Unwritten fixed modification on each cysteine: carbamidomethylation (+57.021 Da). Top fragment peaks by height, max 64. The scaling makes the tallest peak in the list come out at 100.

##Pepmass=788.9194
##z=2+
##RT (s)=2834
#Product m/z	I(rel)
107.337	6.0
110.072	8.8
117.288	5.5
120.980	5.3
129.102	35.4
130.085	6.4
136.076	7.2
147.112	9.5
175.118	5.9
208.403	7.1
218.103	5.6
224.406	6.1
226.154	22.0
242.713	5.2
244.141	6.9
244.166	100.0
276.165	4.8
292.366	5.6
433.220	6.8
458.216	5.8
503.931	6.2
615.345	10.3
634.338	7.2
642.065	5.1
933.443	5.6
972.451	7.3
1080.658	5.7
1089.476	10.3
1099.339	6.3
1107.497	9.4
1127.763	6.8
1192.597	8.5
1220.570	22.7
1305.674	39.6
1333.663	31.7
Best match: RFELQDSGSSLLPK (90%)
Modified residues: none | Molecular formula: C69H113N19O23 | From protein: von Willebrand factor A domain-containing protein 8 (VWA8, A3KMH1) | Species: Homo sapiens | Residues the ladder does not order: R1-E3, L4-G8
Fragment annotation: {"y1+": 147.112, "y2+": 244.166, "b3+": 433.220, "b8+": 933.443, "b10+": 1107.497, "b11+": 1220.570, "b12+": 1333.663, "y1-H2O+": 129.102, "y1-NH3+": 130.085, "y2-H2O+": 226.154, "b8-H2O++": 458.216, "b10-H2O+": 1089.476, "a11+": 1192.597, "a12+": 1305.674}

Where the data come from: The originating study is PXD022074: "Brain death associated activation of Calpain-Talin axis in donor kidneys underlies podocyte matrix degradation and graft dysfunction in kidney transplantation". Source organism: Homo sapiens. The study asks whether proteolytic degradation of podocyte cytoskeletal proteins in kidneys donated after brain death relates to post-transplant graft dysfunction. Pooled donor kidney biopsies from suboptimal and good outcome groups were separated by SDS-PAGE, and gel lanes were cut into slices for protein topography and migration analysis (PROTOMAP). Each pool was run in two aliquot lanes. The digest was prepared with trypsin. The mass spectrometer used for acquisition was Q Exactive HF.